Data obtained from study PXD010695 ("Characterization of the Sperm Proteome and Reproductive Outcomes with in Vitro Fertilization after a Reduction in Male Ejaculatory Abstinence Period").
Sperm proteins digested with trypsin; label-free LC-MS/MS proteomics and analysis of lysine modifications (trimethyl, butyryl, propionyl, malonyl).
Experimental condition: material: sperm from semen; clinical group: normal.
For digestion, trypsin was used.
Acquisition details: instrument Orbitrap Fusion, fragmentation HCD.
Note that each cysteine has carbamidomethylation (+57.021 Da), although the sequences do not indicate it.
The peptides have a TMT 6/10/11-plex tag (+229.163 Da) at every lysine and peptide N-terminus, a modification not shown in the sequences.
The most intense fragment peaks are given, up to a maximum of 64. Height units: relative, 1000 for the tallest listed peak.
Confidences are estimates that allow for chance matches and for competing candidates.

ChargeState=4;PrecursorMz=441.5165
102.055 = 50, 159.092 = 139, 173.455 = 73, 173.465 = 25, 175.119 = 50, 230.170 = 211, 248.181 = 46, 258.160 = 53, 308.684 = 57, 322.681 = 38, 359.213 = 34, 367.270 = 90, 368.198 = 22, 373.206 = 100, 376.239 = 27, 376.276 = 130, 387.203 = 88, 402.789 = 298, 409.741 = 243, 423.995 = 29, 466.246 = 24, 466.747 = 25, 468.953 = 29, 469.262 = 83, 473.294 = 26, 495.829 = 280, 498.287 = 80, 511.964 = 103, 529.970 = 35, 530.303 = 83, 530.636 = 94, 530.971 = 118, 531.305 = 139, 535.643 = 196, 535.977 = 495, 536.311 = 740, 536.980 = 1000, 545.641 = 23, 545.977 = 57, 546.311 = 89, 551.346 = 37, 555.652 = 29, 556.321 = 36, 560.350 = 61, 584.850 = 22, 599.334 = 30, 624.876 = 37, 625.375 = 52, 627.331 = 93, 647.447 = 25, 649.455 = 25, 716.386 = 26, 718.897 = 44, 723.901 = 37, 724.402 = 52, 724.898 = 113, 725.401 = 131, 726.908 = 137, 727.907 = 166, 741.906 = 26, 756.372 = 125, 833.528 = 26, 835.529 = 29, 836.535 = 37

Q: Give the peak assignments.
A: {"y1": 376.276, "y2^2": 367.270, "y3^2": 402.789, "y4^2": 495.829, "y5^2": 560.350, "y6^2": 624.876, "y7^3": 468.953, "b1": 359.213, "b2^2": 258.160, "b3^2": 322.681, "b4^2": 387.203, "y5-H2O^2": 551.346, "b2-NH3": 498.287, "b3-NH3": 627.331, "b4-NH3": 756.372, "imm E": 102.055, "imm W": 159.092, "cleaved tag": 230.170, "y6^2+i": 625.375}

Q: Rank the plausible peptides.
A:
- EREEWAKK (firm, 99%)

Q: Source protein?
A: Cytochrome b-c1 complex subunit 7 (UQCRB, P14927), residues 104 to 111.

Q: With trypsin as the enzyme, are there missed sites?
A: 2 found, after R2 and K7.

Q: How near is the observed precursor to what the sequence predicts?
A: Theory gives m/z 441.5159; the error is then +1.3 ppm.

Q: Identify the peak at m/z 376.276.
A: The ion observed at m/z 376.276 is y1. It represents the last residue (K), charge 1+.